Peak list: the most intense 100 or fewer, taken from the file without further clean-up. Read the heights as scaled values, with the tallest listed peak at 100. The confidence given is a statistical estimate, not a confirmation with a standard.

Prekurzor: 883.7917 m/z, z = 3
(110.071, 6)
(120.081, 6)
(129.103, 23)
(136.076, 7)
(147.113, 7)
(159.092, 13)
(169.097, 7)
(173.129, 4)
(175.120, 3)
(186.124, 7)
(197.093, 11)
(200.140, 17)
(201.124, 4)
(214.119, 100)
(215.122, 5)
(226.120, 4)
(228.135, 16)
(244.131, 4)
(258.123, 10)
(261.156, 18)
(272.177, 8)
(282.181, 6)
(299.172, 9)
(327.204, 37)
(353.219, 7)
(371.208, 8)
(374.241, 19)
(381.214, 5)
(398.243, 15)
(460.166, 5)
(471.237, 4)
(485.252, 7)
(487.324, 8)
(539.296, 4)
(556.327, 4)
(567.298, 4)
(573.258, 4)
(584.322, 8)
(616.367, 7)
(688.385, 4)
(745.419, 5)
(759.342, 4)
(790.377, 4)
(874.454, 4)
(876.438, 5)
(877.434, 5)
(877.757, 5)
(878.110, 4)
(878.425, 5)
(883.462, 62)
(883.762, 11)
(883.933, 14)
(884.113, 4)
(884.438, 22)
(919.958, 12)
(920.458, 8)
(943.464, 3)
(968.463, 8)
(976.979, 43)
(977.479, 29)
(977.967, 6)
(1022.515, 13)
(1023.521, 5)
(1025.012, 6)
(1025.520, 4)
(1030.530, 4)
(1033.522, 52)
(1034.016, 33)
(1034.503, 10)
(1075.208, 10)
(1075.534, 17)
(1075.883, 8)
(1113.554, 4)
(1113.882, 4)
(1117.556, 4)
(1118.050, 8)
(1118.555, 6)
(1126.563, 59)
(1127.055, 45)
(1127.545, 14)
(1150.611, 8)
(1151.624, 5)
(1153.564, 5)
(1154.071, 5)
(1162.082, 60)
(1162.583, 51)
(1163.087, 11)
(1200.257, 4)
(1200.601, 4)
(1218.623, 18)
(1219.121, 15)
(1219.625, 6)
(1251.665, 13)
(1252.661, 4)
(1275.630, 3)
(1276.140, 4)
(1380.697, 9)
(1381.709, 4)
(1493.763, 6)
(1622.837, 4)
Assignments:
- y1+ +K, 147.113
- y2+ +N, 261.156
- y3+ +L, 374.241
- y4+ +I, 487.324
- y5+ +E, 616.367
- y6+ +E, 745.419
- y8+ +NY, 1022.515
- y9+ +K, 1150.611
- y10+ +T, 1251.665
- y11+ +E, 1380.697
- y13+ +EL, 1622.837
- y14++ +E, 876.438
- y15++ +S, 919.958
- y16++ +N, 976.979
- y17++ +I, 1033.522
- y18++ +W, 1126.563
- y19++ +A, 1162.082
- y20++ +I, 1218.623
- y21++ +N, 1275.630
- b2+ +VN, 214.119
- b3+ +I, 327.204
- b4+ +A, 398.243
- b5+ +W, 584.322
- y1-H2O+, 129.103
- y2-NH3+, 244.131
- y16-NH3++, 968.463
- y17-NH3++, 1025.012
- y18-H2O++, 1117.556
- y18-NH3++, 1118.050
- y19-NH3++, 1153.564
- b2-NH3+, 197.093
- b4-NH3+, 381.214
- b5-NH3+, 567.298
- a2+, 186.124
- a5+, 556.327
- p-NH3+++, 878.110
- internal-NI-CO, 200.140
- internal-NI, 228.135
- internal-AW, 258.123
- internal-NIA, 299.172
- internal-IAW, 371.208
- internal-NSEE, 460.166
- internal-NIAW, 485.252
- Y immonium, 136.076
- W immonium, 159.092
- b2+ M+1, 215.122
- y15++ M+1, 920.458
- y16++ M+1, 977.479
- y8+ M+1, 1023.521
- y17-NH3++ M+1, 1025.520
- y17++ M+1, 1034.016
- y18-NH3++ M+1, 1118.555
- y18++ M+1, 1127.055
- y9+ M+1, 1151.624
- y19-NH3++ M+1, 1154.071
- y19++ M+1, 1162.583
- y19++ M+2, 1163.087
- y20++ M+1, 1219.121
- y20++ M+2, 1219.625
- y10+ M+1, 1252.661
- y21++ M+1, 1276.140
- y11+ M+1, 1381.709
Match: VNIAWINSEELETKNYEEILNK [near certain]
Modifications: none | Formula: C118H185N29O40 | Error: +7.5 ppm | Share of listed intensity explained: 76% | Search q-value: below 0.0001

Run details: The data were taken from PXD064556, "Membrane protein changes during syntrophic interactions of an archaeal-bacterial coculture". The study's record names Nitratidesulfovibrio vulgaris str. Hildenborough and Methanococcus maripaludis S2. Sample conditions: treatment: monoculture; material: whole cells; medium: CCMA medium, anaerobic, 37 °C; time: stationary phase. Protease used: trypsin. For these measurements the instrument was Orbitrap Exploris 480 and fragmentation was done by HCD.